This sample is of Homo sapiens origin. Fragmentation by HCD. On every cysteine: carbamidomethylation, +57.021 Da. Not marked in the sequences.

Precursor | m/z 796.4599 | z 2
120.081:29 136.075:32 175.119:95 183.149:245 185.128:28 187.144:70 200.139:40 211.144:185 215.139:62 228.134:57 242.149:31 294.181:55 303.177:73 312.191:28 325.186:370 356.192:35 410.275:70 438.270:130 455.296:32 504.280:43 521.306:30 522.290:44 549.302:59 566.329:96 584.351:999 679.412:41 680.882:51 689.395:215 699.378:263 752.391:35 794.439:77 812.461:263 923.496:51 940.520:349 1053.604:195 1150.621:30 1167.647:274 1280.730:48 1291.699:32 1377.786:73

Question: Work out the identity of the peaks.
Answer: 175.12 (y1), 303.18 (y2), 584.35 (y5), 699.38 (y6), 812.46 (y7), 940.52 (y8), 1053.60 (y9), 1167.65 (y10), 1280.73 (y11), 1377.79 (y12), 689.40 (y12^2), 215.14 (b2), 312.19 (b3), 923.50 (y8-NH3), 1150.62 (y10-NH3), 680.88 (y12-NH3^2), 294.18 (b3-H2O), 521.31 (b5-H2O), 522.29 (b5-NH3), 187.14 (a2), 183.15 (internal PL-CO), 185.13 (internal AI), 200.14 (internal LN-CO), 211.14 (internal PL), 228.13 (internal LN), 242.15 (internal LQ), 325.19 (internal PLN), 356.19 (internal NLQ), 438.27 (internal PLNL), 566.33 (internal PLNLQ), 679.41 (internal PLNLQI)

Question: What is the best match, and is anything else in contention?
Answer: LTPLNLQIDPAIQR [99%]